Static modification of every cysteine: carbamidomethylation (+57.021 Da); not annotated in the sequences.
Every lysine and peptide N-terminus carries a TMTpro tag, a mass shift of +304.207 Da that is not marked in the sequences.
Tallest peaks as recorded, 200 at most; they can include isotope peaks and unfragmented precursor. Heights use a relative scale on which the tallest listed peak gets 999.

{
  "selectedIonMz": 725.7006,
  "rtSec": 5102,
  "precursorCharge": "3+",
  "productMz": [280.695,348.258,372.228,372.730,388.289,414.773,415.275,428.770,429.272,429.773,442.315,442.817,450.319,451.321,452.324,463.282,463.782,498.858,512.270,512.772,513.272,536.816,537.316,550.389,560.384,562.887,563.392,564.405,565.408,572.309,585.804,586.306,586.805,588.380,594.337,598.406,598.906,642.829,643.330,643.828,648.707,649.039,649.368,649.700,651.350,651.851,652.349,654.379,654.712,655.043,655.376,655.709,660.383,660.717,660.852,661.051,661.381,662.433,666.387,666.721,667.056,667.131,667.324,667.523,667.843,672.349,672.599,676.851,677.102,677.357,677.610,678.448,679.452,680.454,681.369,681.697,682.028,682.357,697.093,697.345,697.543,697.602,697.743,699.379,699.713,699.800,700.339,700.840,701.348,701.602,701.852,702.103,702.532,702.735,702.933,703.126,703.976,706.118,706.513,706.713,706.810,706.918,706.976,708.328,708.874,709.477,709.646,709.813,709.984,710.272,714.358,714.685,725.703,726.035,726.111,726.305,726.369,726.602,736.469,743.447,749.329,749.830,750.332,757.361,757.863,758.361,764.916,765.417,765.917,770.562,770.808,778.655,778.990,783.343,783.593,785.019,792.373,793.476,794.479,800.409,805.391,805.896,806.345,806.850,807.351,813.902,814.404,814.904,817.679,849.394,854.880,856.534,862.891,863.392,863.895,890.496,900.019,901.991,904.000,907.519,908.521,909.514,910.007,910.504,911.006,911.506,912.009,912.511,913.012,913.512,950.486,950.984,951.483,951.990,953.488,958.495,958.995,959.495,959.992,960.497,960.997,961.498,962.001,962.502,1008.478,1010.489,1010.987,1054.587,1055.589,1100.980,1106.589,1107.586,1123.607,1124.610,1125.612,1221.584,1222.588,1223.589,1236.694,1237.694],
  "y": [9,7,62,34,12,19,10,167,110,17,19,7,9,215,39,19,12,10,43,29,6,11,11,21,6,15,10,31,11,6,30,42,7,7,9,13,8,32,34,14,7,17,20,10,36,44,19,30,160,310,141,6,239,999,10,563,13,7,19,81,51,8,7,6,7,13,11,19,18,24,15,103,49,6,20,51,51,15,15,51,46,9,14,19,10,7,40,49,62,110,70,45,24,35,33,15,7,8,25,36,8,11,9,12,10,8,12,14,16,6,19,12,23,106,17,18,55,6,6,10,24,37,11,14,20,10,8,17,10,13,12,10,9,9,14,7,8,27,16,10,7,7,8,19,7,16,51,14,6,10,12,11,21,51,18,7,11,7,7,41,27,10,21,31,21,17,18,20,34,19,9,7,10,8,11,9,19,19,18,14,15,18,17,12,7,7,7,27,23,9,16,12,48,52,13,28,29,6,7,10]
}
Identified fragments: 451.321 (y1) | 428.770 (b5-H3PO4²⁺) | 429.272 (b5-H3PO4²⁺ iso1) | 678.448 (y3) | 701.852 (b9-H3PO4²⁺ iso3) | 372.228 (b4-H3PO4²⁺) | 701.348 (b9-H3PO4²⁺ iso2) | 1124.610 (y7-H3PO4 iso1) | 700.840 (b9-H3PO4²⁺ iso1) | 679.452 (y3 iso1) | 1123.607 (y7-H3PO4) | 512.270 (b6-H3PO4²⁺) | 586.306 (b7-H3PO4²⁺ iso1) | 907.519 (y5) | 700.339 (b9-H3PO4²⁺) | 452.324 (y1 iso1) | 749.830 (b9²⁺ iso1) | 643.330 (b8-H3PO4²⁺ iso1) | 372.730 (b4-H3PO4²⁺ iso1) | 642.829 (b8-H3PO4²⁺) | 564.405 (y2) | 585.804 (b7-H3PO4²⁺) | 1222.588 (y7 iso1) | 512.772 (b6-H3PO4²⁺ iso1) | 1221.584 (y7) | 1054.587 (y6) | 793.476 (y4) | 908.521 (y5 iso1) | 749.329 (b9²⁺) | 1055.589 (y6 iso1) | 725.703 (p³⁺) | 862.891 (b11²⁺) | 757.863 (b10-H3PO4²⁺ iso1) | 429.773 (b5-H3PO4²⁺ iso2) | 813.902 (b11-H3PO4²⁺) | 794.479 (y4 iso1) | 643.828 (b8-H3PO4²⁺ iso2) | 757.361 (b10-H3PO4²⁺) | 1125.612 (y7-H3PO4 iso2) | 856.534 (b5-H3PO4) | 750.332 (b9²⁺ iso2) | 565.408 (y2 iso1) | 743.447 (b4-H3PO4) | 758.361 (b10-H3PO4²⁺ iso2) | 280.695 (b2²⁺) | 806.345 (b10²⁺) | 890.496 (y5-NH3) | 586.805 (b7-H3PO4²⁺ iso2) | 667.843 (y8²⁺) | 1236.694 (y8-H3PO4) | 1223.589 (y7 iso2) | 513.272 (b6-H3PO4²⁺ iso2) | 560.384 (b2) | 680.454 (y3 iso2)
Peptide: VRNS[Phospho]IS[Phospho]FNDNIK [0.99]
Mods: phosphorylation on S4 and phosphorylation on S6; Molecular formula: C76[13C]14H151N21[15N]4O32P2; Monoisotopic mass: 2174.0783 Da; Error: +0.8 ppm; Explained intensity: 28%; Backbone bonds with an ion: 9 of 11; From protein: Dual 3',5'-cyclic-AMP and -GMP phosphodiesterase beta (PDEbeta, Q8I6Z7); Position in protein: 240-251; Organism: Plasmodium falciparum

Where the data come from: The sample originates from Plasmodium falciparum 3D7. Recorded for this sample: strain: 3D7; material: schizonts; treatment: compound 2 for 2 h then washout for 15 min; extract: phosphopeptides (SMOAC TiO2 and Fe-NTA), high pH reversed-phase fraction; tmt mix: PKG-GFP control, pkg T695A and pkg T695E lines (rapamycin treated), 3 biological x 2 technical replicates; fraction: 4. Digested with trypsin. Measured on Orbitrap Eclipse (CID).